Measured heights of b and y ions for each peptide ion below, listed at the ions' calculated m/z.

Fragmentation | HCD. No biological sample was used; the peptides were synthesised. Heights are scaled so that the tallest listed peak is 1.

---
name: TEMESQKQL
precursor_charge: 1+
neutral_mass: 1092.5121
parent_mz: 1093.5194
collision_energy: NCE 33
mass: [231.0975,260.1605,362.1380,388.2554,491.1806,516.3140,578.2126,603.3461,706.2712,834.3662,863.4291,962.4247]
abundance: [0.870,0.240,0.380,0.810,0.530,0.200,0.280,0.410,0.230,0.190,0.210,1.000]
ion: ["b_2","y_2","b_3","y_3","b_4","y_4","b_5","y_5","b_6","b_7","y_7","b_8"]

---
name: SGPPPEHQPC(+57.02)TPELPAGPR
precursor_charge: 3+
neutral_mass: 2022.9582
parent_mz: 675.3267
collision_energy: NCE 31
mass: [145.0608,175.1190,242.1135,249.1452,305.6872,329.1932,339.1663,400.2303,415.6932,418.7349,469.2587,497.2831,544.2349,594.7587,597.8004,610.3671,702.3206,707.8065,730.3592,739.4097,794.8805,830.3792,836.4625,843.4069,891.9332,937.5101,940.4596,1087.4625,1097.5408,1188.5103,1194.5936]
abundance: [0.040,0.010,0.150,0.100,0.010,0.030,0.050,0.030,0.040,0.320,0.040,0.580,0.010,0.010,0.070,0.230,0.030,0.010,0.030,0.090,0.010,0.120,1.000,0.180,0.790,0.180,0.060,0.030,0.030,0.050,0.210]
ion: ["b_2","y_1","b_3","y_5++","y_6++","y_3","b_4","y_4","b_8++","y_8++","y_9++","y_5","b_10++","b_11++","y_11++","y_6","b_7","b_13++","y_13++","y_7","y_14++","b_8","y_8","y_15++","y_16++","y_9","y_17++","b_10","y_10","b_11","y_11"]

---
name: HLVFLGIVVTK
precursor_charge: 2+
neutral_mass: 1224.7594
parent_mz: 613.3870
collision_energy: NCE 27
mass: [147.1128,248.1605,251.1503,347.2289,350.2187,390.7420,440.2762,446.2973,489.8104,497.2871,540.3342,610.3712,616.4028,667.3926,729.4869,780.4767,876.5553,879.5451,975.6237,978.6135,1088.7078]
abundance: [0.250,0.220,0.930,0.110,0.220,0.040,0.100,0.070,0.020,0.060,0.020,0.080,0.140,0.070,0.080,0.160,0.350,0.190,1.000,0.110,0.250]
ion: ["y_1","y_2","b_2","y_3","b_3","b_7++","b_8++","y_4","b_9++","b_4","b_10++","b_5","y_6","b_6","y_7","b_7","y_8","b_8","y_9","b_9","y_10"]

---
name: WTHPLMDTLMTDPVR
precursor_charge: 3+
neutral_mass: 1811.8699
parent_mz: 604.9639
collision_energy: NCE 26
mass: [175.1190,186.1237,294.1610,359.6812,371.2401,416.2233,425.1932,441.2024,486.2671,491.7262,548.2682,587.3148,635.3300,718.3552,766.3705,831.4393,881.3975,932.4870,982.4451,1095.5292,1226.5697]
abundance: [0.050,0.040,0.030,0.130,0.640,0.020,0.070,0.030,0.290,0.170,0.090,1.000,0.040,1.000,0.060,0.110,0.100,0.020,0.440,0.310,0.040]
ion: ["y_1","y_3++","y_5++","y_6++","y_3","y_7++","b_3","b_7++","y_4","b_8++","b_9++","y_5","b_5","y_6","b_6","y_7","b_7","y_8","b_8","b_9","b_10"]

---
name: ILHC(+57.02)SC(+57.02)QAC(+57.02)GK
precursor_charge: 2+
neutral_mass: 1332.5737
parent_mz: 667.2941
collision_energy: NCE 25
mass: [147.1128,204.1343,227.1754,364.1649,364.2343,435.2020,524.2650,554.2101,563.2606,610.7521,723.2913,771.3276,810.3233,899.3862,970.3539,1107.4128,1130.4540,1187.4755]
abundance: [0.010,0.050,0.020,0.040,0.200,0.020,0.030,1.000,0.010,0.120,0.030,0.010,0.100,0.020,0.220,0.090,0.030,0.020]
ion: ["y_1","y_2","b_2","y_3","b_3","y_4","b_4","y_9++","y_5","y_10++","y_6","b_6","y_7","b_7","y_8","y_9","b_9","b_10"]

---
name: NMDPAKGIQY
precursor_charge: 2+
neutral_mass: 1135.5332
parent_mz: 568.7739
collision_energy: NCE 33
mass: [182.0812,246.0907,310.1397,361.1176,388.7187,458.1704,480.2453,529.2075,608.3402,657.3025,679.3774,714.3239,776.4301,827.4080,891.4570,955.4666]
abundance: [0.640,0.690,0.100,0.300,0.120,0.030,0.040,0.040,0.280,0.020,0.110,0.150,1.000,0.180,0.350,0.050]
ion: ["y_1","b_2","y_2","b_3","y_7++","b_4","y_4","b_5","y_5","b_6","y_6","b_7","y_7","b_8","y_8","b_9"]

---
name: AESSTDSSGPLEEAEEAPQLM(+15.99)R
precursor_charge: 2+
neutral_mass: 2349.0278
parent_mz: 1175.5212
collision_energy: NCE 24
mass: [175.1190,322.1544,435.2384,591.2256,660.3497,678.2577,731.3868,765.2897,822.3112,860.4294,880.4120,988.4493,989.4720,1031.9653,1060.5092,1075.4813,1161.4906,1189.5518,1290.5332,1318.5944,1361.5703,1490.6129,1528.7312,1585.7527,1619.6555,1672.7847,1690.6926,1759.8167]
abundance: [0.110,0.140,0.070,0.110,1.000,0.050,0.300,0.070,0.060,0.230,0.060,0.100,0.160,0.150,0.260,0.180,0.120,0.390,0.090,0.230,0.050,0.120,0.210,0.340,0.120,0.180,0.270,0.170]
ion: ["y_1","y_2","y_3","b_6","y_5","b_7","y_6","b_8","b_9","y_7","y_16++","y_18++","y_8","y_19++","y_9","y_20++","b_12","y_10","b_13","y_11","b_14","b_15","y_13","y_14","b_16","y_15","b_17","y_16"]

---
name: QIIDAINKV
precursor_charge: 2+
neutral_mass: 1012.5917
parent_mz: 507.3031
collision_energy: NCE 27
mass: [118.0863,242.1499,246.1812,360.2242,386.7318,448.7636,473.3082,541.2980,544.3453,659.3723,772.4564,896.5200]
abundance: [0.244,0.295,0.192,0.385,0.269,0.205,0.205,0.064,0.500,0.974,1.000,0.090]
ion: ["y_1","b_2","y_2","y_3","y_7++","b_8++","y_4","b_5","y_5","y_6","y_7","b_8"]

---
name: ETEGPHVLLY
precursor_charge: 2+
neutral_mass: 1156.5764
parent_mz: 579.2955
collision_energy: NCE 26
mass: [182.0812,231.0975,295.1652,375.6745,432.2165,464.2504,488.7585,651.2733,741.4294,750.3417,798.4509,863.4258,927.4935,976.5098]
abundance: [1.000,0.070,0.330,0.010,0.050,0.010,0.060,0.020,0.020,0.060,0.050,0.220,0.070,0.270]
ion: ["y_1","b_2","y_2","b_7++","b_8++","y_8++","b_9++","b_6","y_6","b_7","y_7","b_8","y_8","b_9"]